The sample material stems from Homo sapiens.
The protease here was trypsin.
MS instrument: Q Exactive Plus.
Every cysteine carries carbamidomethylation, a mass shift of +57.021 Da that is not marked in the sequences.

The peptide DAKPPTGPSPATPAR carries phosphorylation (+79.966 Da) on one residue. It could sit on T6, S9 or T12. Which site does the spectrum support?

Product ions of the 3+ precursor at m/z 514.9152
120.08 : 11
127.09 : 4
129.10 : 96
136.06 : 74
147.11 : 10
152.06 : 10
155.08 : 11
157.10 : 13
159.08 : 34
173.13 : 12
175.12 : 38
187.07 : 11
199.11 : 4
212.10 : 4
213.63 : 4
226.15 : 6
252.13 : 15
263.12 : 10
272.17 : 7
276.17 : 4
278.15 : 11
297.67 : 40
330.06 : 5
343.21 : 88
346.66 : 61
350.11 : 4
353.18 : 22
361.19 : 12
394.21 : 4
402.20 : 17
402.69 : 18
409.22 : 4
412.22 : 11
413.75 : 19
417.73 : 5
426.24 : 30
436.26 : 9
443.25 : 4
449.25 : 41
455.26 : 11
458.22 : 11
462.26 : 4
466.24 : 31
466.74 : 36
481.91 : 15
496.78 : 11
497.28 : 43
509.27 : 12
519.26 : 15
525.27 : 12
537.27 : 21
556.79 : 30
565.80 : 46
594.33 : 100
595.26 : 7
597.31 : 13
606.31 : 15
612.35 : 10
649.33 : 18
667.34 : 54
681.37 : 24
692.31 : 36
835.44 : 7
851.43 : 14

The site turns out to be T12: DAKPPTGPSPAT(ph)PAR. y6(2+) at 346.66, y6 at 692.31 and b9 at 851.43 will fit T12 but will not fit S9. y6(2+) at 346.66, b7 at 667.34 and y6 at 692.31 will fit T12 but will not fit T6.

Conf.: 99%
Interpreted peaks: 127.09 (internal-GP-CO), 155.08 (internal-GP), 159.08 (a2), 175.12 (y1), 187.07 (b2), 199.11 (internal-PT), 213.63 (y4-H3PO4(2+)), 226.15 (internal-KP), 297.67 (y6-H3PO4(2+)), 343.21 (y3), 346.66 (y6(2+)), 350.11 (internal-PAT(ph)), 353.18 (internal-PPTG), 394.21 (b4-H2O), 412.22 (b4), 426.24 (y4-H3PO4), 497.28 (y5-H3PO4), 509.27 (b5), 537.27 (internal-PPTGPS), 565.80 (y12-H3PO4(2+)), 594.33 (y6-H3PO4), 595.26 (y5), 649.33 (b7-H2O), 667.34 (b7), 692.31 (y6), 835.44 (y9-H3PO4), 851.43 (b9)